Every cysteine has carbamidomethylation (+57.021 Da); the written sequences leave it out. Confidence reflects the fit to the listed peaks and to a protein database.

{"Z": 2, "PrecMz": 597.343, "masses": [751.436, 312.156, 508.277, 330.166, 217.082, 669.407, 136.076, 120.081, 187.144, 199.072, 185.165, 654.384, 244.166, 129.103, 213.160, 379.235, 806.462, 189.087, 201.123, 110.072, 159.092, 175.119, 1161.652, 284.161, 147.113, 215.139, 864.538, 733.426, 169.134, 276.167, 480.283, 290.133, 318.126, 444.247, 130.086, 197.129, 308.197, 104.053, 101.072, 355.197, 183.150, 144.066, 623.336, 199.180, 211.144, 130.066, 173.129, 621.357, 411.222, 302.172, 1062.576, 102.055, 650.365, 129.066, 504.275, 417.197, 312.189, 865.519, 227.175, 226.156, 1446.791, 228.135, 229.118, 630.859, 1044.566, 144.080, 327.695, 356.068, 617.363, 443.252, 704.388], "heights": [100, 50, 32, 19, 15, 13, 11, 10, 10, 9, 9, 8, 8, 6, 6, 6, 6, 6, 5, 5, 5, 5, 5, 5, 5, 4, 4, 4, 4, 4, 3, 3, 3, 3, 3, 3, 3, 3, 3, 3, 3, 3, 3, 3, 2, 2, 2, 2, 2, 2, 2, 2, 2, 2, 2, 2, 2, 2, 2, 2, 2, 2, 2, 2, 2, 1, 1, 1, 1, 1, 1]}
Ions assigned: 147.113 [y(1)]; 244.166 [y(2)]; 444.247 [y(4)]; 654.384 [y(6)]; 327.695 [y(6)²⁺]; 751.436 [y(7)]; 217.082 [b(2)]; 330.166 [b(3)]; 443.252 [b(4)]; 129.103 [y(1)-H2O]; 130.086 [y(1)-NH3]; 226.156 [y(2)-H2O]; 355.197 [y(3)-H2O]; 733.426 [y(7)-H2O]; 199.072 [b(2)-H2O]; 312.156 [b(3)-H2O]; 189.087 [a(2)]; 302.172 [a(3)]; 183.150 [int LP-CO]; 187.144 [int TL-CO]; 197.129 [int TL-H2O]; 199.180 [int LL-CO]; 211.144 [int LP]; 215.139 [int TL]; 227.175 [int LL]; 308.197 [int LPP]; 379.235 [int PPIA]; 411.222 [int PIAE]; 508.277 [int PPIAE]; 102.055 [E immonium]
Rank 1: DTLLPPIAEPK [99%]
Bonds covered: 7 of 10
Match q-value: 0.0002
Organism: Trypanosoma brucei

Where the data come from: Biological source: Trypanosoma brucei. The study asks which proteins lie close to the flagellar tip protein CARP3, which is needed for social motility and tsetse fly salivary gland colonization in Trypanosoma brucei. Peptides were generated by digestion with trypsin. Acquisition was done on Q Exactive. The peak lists were processed by MaxQuant, which moves fragments of known charge to their 1+ m/z.